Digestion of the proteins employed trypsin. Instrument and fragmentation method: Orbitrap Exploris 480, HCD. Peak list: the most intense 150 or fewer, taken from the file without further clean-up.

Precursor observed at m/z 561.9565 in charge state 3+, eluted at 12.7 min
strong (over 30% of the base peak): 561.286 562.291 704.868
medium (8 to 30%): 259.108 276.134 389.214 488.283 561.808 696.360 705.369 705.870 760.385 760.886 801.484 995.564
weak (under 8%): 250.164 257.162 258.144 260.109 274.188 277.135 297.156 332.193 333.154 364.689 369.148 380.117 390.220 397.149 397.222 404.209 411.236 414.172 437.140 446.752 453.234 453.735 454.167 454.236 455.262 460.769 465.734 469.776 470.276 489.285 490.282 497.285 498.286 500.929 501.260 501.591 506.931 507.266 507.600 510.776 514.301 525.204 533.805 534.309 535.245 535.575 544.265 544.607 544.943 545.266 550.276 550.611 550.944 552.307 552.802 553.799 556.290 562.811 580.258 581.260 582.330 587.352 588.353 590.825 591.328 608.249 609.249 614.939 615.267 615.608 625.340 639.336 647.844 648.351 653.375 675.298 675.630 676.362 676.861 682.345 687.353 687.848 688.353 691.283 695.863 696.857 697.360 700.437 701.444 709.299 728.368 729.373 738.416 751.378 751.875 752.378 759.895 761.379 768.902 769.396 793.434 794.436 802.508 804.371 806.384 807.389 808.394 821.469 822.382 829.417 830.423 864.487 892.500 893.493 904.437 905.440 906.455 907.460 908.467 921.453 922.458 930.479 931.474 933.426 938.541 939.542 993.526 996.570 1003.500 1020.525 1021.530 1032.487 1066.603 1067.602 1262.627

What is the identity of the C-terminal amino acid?
K (lysine).

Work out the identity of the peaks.
332.193 (y3), 389.214 (y4), 488.283 (y5), 587.352 (y6), 700.437 (y7), 801.484 (y8), 938.541 (y9), 469.776 (y9++), 995.564 (y10), 1066.603 (y11), 533.805 (y11++), 590.825 (y12++), 647.844 (y13++), 676.362 (y14++), 704.868 (y15++), 768.902 (y16++), 276.134 (b2), 333.154 (b3), 257.162 (y2-H2O), 258.144 (y2-NH3), 460.769 (y9-H2O++), 695.863 (y15-H2O++), 696.360 (y15-NH3++), 759.895 (y16-H2O++), 259.108 (b2-NH3), 260.109 (b2-NH3 isotope), 277.135 (b2 isotope), 390.220 (y4 isotope), 470.276 (y9++ isotope), 489.285 (y5 isotope), 534.309 (y11++ isotope), 588.353 (y6 isotope), 591.328 (y12++ isotope), 648.351 (y13++ isotope), 676.861 (y14++ isotope), 696.857 (y15-NH3++ isotope), 697.360 (y15-NH3++ 2nd isotope), 701.444 (y7 isotope), 705.369 (y15++ isotope), 705.870 (y15++ 2nd isotope), 939.542 (y9 isotope), 996.570 (y10 isotope), 1067.602 (y11 isotope)

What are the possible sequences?
FQGGNNAGHTLVVGGQK [confident]